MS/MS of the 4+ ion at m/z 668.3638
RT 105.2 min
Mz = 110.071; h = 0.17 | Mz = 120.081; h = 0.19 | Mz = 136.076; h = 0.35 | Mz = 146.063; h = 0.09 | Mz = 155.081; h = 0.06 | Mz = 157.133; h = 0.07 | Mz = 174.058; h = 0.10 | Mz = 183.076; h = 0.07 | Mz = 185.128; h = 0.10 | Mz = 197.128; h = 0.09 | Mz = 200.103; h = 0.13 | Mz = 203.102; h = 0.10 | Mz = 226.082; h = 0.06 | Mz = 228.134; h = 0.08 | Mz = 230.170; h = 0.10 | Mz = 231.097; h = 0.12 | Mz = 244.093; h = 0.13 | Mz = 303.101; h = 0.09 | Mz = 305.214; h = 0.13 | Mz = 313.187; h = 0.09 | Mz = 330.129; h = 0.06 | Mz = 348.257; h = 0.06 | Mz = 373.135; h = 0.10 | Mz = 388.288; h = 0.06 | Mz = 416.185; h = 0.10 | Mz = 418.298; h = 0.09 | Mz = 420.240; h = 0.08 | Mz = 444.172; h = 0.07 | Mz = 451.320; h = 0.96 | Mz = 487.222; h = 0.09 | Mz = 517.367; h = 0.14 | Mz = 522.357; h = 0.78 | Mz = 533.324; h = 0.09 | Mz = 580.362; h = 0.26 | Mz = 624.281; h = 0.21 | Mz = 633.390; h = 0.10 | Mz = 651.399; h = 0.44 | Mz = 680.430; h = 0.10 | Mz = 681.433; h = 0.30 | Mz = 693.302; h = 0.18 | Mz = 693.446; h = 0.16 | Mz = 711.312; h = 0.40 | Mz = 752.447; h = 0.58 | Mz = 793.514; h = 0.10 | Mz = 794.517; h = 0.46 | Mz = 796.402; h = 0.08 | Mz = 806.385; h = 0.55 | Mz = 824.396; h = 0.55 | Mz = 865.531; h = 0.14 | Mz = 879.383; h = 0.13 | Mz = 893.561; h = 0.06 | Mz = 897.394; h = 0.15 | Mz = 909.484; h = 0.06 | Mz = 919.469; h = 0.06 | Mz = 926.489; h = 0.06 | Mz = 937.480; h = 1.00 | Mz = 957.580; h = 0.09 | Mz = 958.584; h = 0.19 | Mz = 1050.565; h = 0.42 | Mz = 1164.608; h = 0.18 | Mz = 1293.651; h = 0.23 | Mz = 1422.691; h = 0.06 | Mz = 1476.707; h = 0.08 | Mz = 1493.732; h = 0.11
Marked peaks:
110.071,Imm-H
146.063,a1+
157.133,internal-LA-CO
174.058,b1+
185.128,internal-LA
200.103,internal-AQ
203.102,internal-TE-CO
226.082,internal-NE-H2O
228.134,internal-LN
231.097,internal-TE
244.093,internal-NE
303.101,b2+
305.214,cleaved tag
313.187,internal-LAQ
330.129,internal-EEA
373.135,internal-NEE
416.185,b3+
444.172,internal-NEEA
451.320,y1+
487.222,b4+
522.357,y2+
624.281,b5+
633.390,y3-H2O+
651.399,y3+
693.302,b6-H2O+
711.312,b6+
752.447,y4+
796.402,a7+
806.385,b7-H2O+
824.396,b7+
865.531,y5+
909.484,a8+
919.469,b8-H2O+
937.480,b8+
1050.565,b9+
1164.608,b10+
1293.651,b11+
1422.691,b12+
1476.707,b13-NH3+
1493.732,b13+
Possible peptides:
* [+42.0106]-MELAHSLLLNEEALAQITEAK[+304.2071] (almost certain, 99%)
PTMs: acetylation on the N-terminus and a TMTpro tag on K21
Elemental formula: C111[13C]7H197N27[15N]2O38S
Mass error: -0.4 ppm
Share of listed intensity explained: 72%
Bond coverage: 18 of 20
Neutral mass: 2669.426 Da

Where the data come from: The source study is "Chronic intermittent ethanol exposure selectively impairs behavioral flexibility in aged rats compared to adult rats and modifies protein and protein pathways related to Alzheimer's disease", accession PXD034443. Sampled organism(s): Rattus norvegicus. enzyme=trypsin. Acquired on Q Exactive HF.